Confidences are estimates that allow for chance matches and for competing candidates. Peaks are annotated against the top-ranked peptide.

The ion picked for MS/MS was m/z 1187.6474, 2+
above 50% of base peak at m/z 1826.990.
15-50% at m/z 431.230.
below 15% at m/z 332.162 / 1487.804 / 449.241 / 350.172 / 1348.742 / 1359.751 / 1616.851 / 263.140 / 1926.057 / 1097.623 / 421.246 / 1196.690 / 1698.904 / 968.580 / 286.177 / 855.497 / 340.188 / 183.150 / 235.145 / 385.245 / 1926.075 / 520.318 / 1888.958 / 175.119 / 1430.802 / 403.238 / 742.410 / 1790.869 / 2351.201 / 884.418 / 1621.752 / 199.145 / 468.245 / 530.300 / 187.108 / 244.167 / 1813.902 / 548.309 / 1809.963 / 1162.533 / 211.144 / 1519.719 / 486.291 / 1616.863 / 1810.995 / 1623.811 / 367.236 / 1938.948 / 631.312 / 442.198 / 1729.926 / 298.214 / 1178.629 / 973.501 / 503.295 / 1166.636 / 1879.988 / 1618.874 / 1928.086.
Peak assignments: 244.167: y2 +PK | 742.410: y6 | 855.497: y7 +I | 968.580: y8 +I | 1097.623: y9 +E | 1196.690: y10 +V | 1359.751: y11 +Y | 1430.802: y12 +A | 1487.804: y13 +G | 1616.851: y14 +E | 1729.926: y15 +I | 1826.990: y16 +P | 1926.057: y17 +V | 263.140: b2 +VY | 350.172: b3 +S | 449.241: b4 +V | 548.309: b5 +V | 1178.629: b11 | 1809.963: y16-NH3 | 332.162: b3-H2O | 431.230: b4-H2O | 530.300: b5-H2O | 235.145: a2 | 421.246: a4 | 520.318: a5 | 183.150: int(PI-CO) | 187.108: int(SV) | 199.145: int(VV) | 211.144: int(PI) | 286.177: int(SVV) | 340.188: int(PIE) | 468.245: int(PIEGA) | 631.312: int(PIEGAY)
Suggested sequence: VYSVVPIEGAYVEIINRPMPK - 99%
Matched intensity: 82%; Backbone bonds with an ion: 15 of 20; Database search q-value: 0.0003; From protein: Secreted protein (SRIMR7_14805, A0ABY3YZE5); Protein's organism: Streptomyces rimosus; Order not fixed by the main ion series: V1-Y2, N16-M19, P20-K21

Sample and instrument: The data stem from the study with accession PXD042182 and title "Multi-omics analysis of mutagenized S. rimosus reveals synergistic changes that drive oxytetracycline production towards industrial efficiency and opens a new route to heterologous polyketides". The material is from Streptomyces rimosus subsp. rimosus. Experimental condition: material: cells. Enzyme used for proteolysis: trypsin. Mass spectrometer used: Q Exactive HF. Fragment peaks have been charge-reduced to 1+ wherever their charge could be determined.